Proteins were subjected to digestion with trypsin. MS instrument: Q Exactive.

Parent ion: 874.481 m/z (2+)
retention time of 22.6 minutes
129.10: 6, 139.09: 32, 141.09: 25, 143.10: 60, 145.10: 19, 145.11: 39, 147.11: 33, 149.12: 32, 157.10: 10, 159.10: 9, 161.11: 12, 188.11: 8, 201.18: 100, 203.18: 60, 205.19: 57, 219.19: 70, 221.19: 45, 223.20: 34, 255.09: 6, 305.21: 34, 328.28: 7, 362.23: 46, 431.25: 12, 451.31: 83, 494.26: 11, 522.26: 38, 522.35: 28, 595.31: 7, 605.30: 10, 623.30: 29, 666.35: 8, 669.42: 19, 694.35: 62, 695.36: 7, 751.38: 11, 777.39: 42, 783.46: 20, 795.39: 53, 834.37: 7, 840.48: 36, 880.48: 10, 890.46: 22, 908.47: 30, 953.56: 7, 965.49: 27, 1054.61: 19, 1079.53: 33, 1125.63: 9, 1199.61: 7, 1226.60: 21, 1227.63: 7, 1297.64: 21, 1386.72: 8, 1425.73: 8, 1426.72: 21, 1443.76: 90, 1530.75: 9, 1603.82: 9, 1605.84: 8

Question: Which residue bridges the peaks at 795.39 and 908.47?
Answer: gap=113.08; residue=leucine or isoleucine (L/I); residue mass=113.08

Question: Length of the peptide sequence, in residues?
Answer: Length: 11 residues.

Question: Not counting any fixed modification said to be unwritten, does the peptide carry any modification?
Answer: Affirmative: an iTRAQ 8-plex tag on the N-terminus, carbamidomethylation on C2 and an iTRAQ 8-plex tag on K11.

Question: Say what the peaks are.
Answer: 451.31 y(1) +K(itraq8), 522.35 y(2) +A, 669.42 y(3) +F, 783.46 y(4) +N, 840.48 y(5) +G, 953.56 y(6) +L, 1054.61 y(7) +T, 1125.63 y(8) +A, 1386.72 y(10) +C(cam)T, 362.23 b(1) +(itraq8)-G, 522.26 b(2) +C(cam), 623.30 b(3) +T, 694.35 b(4) +A, 795.39 b(5) +T, 908.47 b(6) +L, 965.49 b(7) +G, 1079.53 b(8) +N, 1226.60 b(9) +F, 1297.64 b(10) +A, 605.30 b(3)-H2O, 777.39 b(5)-H2O, 890.46 b(6)-H2O, 494.26 a(2), 595.31 a(3), 666.35 a(4), 880.48 a(6), 305.21 whole tag

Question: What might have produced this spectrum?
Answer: (itraq8)-GC(cam)TATLGNFAK(itraq8) (confidence 0.99)

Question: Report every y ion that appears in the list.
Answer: y1, y2, y3, y4, y5, y6, y7, y8 and y10.

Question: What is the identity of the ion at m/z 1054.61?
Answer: Assignment for m/z 1054.61: y(7), i.e. the last 7 residues (TLGNFAK), charge 1+.

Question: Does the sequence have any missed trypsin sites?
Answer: Zero.

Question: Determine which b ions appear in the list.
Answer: b1, b2, b3, b4, b5, b6, b7, b8, b9 and b10.